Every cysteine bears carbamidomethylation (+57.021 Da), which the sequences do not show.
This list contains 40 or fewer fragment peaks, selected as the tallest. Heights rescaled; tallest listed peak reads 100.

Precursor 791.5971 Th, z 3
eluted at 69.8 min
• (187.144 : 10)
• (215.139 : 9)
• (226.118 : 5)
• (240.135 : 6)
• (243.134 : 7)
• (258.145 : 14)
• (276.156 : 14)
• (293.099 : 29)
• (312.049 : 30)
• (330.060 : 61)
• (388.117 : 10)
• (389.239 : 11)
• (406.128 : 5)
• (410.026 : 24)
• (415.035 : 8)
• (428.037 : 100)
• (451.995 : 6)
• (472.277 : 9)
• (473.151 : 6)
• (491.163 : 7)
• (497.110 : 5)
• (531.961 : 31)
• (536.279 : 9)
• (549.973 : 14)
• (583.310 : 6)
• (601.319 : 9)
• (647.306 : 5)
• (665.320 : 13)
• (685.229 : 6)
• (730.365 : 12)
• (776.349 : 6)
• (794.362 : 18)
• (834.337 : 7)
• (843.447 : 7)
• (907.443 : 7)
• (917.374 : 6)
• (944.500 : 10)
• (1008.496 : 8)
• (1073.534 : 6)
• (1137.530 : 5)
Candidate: no peptide assigned

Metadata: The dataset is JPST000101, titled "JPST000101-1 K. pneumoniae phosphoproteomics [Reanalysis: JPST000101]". The sample was prepared from Klebsiella pneumoniae. Sample conditions: extract: phosphopeptide enrichment. The digest was prepared with trypsin. Mass spectrometer used: TripleTOF 5600.